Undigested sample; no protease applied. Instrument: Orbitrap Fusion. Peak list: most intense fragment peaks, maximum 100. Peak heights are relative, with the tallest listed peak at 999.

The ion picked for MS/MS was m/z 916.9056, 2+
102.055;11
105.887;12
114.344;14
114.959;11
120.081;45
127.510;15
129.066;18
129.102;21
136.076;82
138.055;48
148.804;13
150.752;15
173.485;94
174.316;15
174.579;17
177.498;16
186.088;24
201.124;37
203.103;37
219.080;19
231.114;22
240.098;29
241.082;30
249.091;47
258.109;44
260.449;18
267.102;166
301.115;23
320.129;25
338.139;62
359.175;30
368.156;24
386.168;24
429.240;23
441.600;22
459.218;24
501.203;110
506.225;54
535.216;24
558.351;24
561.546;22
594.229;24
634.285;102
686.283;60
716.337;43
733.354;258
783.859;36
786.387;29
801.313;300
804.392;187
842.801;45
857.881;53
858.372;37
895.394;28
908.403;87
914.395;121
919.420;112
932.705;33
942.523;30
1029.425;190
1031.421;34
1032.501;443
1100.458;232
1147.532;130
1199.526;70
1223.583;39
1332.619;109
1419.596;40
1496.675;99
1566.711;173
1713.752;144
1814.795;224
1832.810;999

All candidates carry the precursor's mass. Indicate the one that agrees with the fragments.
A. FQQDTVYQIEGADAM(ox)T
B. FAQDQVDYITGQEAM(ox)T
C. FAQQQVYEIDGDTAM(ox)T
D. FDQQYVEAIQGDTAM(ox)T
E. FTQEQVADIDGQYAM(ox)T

E

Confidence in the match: 99%
Assigned peaks:
y1-H2O	102.06
imm F	120.08
imm Y	136.08
internal-GQ	186.09
y2-CH4SO	203.10
internal-AM(ox)	219.08
b2-H2O	231.11
internal-QE-H2O	240.10
y2-H2O	249.09
internal-QE	258.11
y2	267.10
internal-DGQ	301.12
y3-H2O	320.13
y3	338.14
b3-H2O	359.18
internal-QEQ-H2O	368.16
internal-QEQ	386.17
y4	501.20
b4	506.23
b5	634.29
y6	686.28
b6	733.35
b7-H2O	786.39
y7	801.31
b7	804.39
y8	914.40
b8	919.42
y9	1029.43
b9	1032.50
y10	1100.46
b10	1147.53
y11	1199.53
b12	1332.62
b14	1566.71
b15	1713.75
prec	1832.81